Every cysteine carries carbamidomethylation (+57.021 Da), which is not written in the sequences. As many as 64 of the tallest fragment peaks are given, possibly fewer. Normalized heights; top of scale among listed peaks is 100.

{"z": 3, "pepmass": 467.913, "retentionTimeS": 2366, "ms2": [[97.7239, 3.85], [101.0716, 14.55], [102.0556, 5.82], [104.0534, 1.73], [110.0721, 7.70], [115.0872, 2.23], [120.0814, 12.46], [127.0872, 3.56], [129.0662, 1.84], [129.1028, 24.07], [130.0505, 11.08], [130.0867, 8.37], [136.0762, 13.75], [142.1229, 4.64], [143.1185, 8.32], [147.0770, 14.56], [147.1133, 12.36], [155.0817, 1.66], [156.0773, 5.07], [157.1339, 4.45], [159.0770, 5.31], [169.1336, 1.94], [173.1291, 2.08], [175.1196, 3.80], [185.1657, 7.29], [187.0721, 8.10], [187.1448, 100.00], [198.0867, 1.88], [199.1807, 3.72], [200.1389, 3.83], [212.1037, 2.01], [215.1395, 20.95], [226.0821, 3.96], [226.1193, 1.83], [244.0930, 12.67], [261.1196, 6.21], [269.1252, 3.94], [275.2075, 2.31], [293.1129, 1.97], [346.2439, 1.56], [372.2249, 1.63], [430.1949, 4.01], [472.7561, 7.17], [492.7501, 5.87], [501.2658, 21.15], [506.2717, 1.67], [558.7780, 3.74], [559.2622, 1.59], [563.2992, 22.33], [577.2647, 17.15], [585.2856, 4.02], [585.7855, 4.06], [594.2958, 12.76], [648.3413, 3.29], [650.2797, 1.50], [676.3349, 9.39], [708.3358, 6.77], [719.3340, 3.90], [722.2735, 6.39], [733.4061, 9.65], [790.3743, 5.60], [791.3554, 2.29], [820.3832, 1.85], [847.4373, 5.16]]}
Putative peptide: TLADGPNGIGCAKK
Confidence: 0.99
Mods: only the fixed ones
Theoretical neutral mass: 1400.7082 Da
Explained intensity: 61%
Bond coverage: 11 of 13
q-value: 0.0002
Peaks accounted for: y1+ (147.1133) | y2+ (275.2075) | y3+ (346.2439) | y4+ (506.2717) | y5+ (563.2992) | y7+ (733.4061) | y8+ (847.4373) | y9++ (472.7561) | y10++ (501.2658) | y11++ (558.7780) | y12++ (594.2958) | b2+ (215.1395) | y1-H2O+ (129.1028) | y1-NH3+ (130.0867) | y10-NH3++ (492.7501) | y12-H2O++ (585.2856) | y12-NH3++ (585.7855) | b8-H2O+ (708.3358) | a2+ (187.1448) | internal GP-CO (127.0872) | internal GP (155.0817) | internal AD-CO (159.0770) | internal AD (187.0721) | internal AK (200.1389) | internal PN (212.1037) | internal ADG (244.0930) | internal GPN (269.1252)
Probable co-eluting peptide: KGEDFVNQ/2 at m/z 468.73, with y1+ (147.0770) | y2+ (261.1196) | b4+ (430.1949) | b5+ (577.2647) | b6+ (676.3349) | b7+ (790.3743)

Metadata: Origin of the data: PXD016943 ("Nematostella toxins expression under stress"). The sample comes from Nematostella vectensis. Experimental condition: material: whole polyps (3 females pooled); strain: North Carolina population; treatment: control (20 °C, normal conditions). Peptides were generated by digestion with trypsin. Note that the data were acquired on Q Exactive with HCD fragmentation.